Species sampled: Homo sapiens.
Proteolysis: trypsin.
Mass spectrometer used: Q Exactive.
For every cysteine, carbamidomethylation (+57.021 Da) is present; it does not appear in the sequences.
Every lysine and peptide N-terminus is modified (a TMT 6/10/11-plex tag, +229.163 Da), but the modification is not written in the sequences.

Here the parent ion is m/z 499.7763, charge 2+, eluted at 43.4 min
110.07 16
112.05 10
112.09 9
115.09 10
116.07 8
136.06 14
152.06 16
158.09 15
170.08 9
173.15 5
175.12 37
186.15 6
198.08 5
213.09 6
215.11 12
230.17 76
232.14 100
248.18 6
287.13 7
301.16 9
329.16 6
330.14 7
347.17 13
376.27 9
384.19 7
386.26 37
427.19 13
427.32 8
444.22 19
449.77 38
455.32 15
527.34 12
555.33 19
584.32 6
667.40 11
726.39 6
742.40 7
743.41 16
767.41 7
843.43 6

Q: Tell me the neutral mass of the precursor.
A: The neutral mass is 997.538 Da, from (m/z − 1.00728) × 2.

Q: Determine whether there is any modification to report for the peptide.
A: Yes. To be listed: deamidation on N1.

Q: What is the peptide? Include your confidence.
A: N[Deamidated]PLPDGR - 85%; else none of these - 15%

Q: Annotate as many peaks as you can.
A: 232.14 is y2, 230.17 is intact tag, 175.12 is y1, 444.22 is y4, 555.33 is b3, 158.09 is y1-NH3, 347.17 is y3, 427.19 is y4-NH3, 527.34 is a3, 215.11 is y2-NH3, 112.09 is imm(R-NH3), 767.41 is b5, 330.14 is y3-NH3, 329.16 is y3-H2O, 213.09 is internal PD

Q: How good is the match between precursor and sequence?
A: From the calculated m/z, 499.7771, an error of -1.5 ppm follows.

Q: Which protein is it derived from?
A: Endothelin-converting enzyme 2 (ECE2, P0DPD6), residues 178 to 184; the same sequence is also encoded elsewhere (other genes: 1).

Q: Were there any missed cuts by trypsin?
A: Zero.